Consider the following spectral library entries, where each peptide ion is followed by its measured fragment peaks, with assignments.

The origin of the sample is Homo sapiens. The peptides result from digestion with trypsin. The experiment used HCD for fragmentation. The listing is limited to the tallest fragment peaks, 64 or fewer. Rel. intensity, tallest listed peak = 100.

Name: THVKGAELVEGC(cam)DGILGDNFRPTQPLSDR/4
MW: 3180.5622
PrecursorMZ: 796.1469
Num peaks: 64
110.071 14 imm. H
136.075 35
137.116 21
173.128 19 LS-CO internal
175.118 21 y1
199.180 12
201.123 15 LS internal
239.113 28 b2
250.117 22
258.108 11 GAE internal
299.140 12
338.179 12 b3
364.186 19
371.191 23 GAEL internal
404.738 16
418.734 25 b8++
454.270 20
468.267 13 b9++
484.275 32
502.796 13
527.247 11
560.814 12
561.306 12 b11++
571.343 12
589.787 20
590.289 25
597.357 14
598.358 14
665.843 22 y11++
666.347 25 y11++ isotope
705.890 11
723.372 26 b7
727.328 15 b14++
751.867 72 y13++
786.927 17
808.409 90 y14++
808.911 100 y14++ isotope
822.410 21
825.899 21
836.461 34 b8
864.949 11 y15++
876.429 46
893.459 80 y16++
932.970 30
935.524 26 b9
950.975 45 y17++
992.540 20
993.552 21
996.541 95
1004.589 19
1014.505 24
1030.994 15 y18++
1031.490 22 y18++ isotope
1059.505 36 y19++
1060.003 65 y19++ isotope
1064.577 16 b10
1096.030 15
1109.621 12
1115.022 10 y20-H2O++
1115.524 18 y20-NH3++
1120.620 16
1121.597 13 b11
1124.021 39 y20++
1178.569 13
Assignment confidence: 99%